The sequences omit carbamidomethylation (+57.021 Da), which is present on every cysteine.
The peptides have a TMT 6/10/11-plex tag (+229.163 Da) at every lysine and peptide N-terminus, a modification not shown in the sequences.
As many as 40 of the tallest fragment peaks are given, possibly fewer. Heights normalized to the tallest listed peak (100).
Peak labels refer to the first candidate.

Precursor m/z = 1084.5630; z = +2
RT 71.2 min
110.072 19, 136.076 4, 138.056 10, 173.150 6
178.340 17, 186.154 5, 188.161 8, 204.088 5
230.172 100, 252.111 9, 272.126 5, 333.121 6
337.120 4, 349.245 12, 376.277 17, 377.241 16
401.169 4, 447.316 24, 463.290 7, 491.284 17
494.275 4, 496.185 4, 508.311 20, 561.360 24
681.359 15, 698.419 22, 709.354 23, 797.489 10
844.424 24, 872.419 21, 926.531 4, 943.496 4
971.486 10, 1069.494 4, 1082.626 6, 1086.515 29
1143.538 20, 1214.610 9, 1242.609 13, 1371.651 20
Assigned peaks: {"110.072": "immonium H", "136.076": "immonium Y", "230.172": "tag ion", "252.111": "HN internal", "272.126": "VDG internal", "333.121": "NW(+31.99) internal", "349.245": "a1+", "376.277": "y1+", "377.241": "b1+", "401.169": "DGVE internal", "447.316": "y2+", "463.290": "a2+", "491.284": "b2+", "496.185": "NW(+31.99)Y internal", "561.360": "y3+", "681.359": "a3+", "698.419": "y4+", "709.354": "b3+", "797.489": "y5+", "844.424": "a4+", "872.419": "b4+", "926.531": "y6+", "943.496": "a5+", "971.486": "b5+", "1069.494": "b6-NH3+", "1082.626": "y8+", "1086.515": "b6+", "1143.538": "b7+", "1214.610": "a8+", "1242.609": "b8+", "1371.651": "b9+"}
Possible sequences: {"FNW(+31.99)YVDGVEVHNAK": "probable, 90%"}
Precursor mass error: +0.5 ppm; Share of listed intensity explained: 87%; Bonds covered: 13 of 13; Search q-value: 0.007; Precursor neutral mass: 2167.111 Da; Order taken from the database: none

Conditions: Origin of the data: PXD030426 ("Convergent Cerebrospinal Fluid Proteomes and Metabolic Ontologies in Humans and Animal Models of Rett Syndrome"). Organisms in this study: Homo sapiens and Rattus norvegicus. Enzyme used for proteolysis: trypsin. Precursors were fragmented using HCD; instrument: Orbitrap Fusion Lumos.